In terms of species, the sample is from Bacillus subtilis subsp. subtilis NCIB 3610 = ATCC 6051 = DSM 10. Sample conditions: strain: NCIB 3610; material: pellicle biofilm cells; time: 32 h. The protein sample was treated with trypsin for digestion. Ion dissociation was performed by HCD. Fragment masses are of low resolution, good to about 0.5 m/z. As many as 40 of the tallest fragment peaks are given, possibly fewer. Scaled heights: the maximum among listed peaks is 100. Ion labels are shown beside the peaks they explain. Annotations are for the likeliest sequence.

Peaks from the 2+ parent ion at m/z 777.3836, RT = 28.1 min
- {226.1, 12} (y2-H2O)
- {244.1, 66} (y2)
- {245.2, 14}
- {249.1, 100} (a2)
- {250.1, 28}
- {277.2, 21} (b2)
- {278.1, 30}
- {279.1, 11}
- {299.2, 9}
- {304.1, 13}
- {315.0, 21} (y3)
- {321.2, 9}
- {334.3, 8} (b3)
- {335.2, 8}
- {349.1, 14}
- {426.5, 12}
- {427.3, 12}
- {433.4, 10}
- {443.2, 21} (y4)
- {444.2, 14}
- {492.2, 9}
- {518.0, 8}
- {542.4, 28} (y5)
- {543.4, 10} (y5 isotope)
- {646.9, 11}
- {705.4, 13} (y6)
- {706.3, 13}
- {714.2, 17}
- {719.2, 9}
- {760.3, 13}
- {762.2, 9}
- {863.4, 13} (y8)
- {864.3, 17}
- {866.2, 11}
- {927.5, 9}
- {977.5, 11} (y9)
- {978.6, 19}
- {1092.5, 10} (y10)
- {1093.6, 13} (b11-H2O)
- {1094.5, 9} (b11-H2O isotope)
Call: IYGGADNGTYVQAPK (confident)
Mods: none
Chemical formula: C69H104N18O23
Monoisotopic mass: 1552.7522 Da
Matched intensity: 52%
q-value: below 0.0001
Protein: Methyl-accepting chemotaxis protein McpB (mcpB, P39215)
Protein's organism: Bacillus subtilis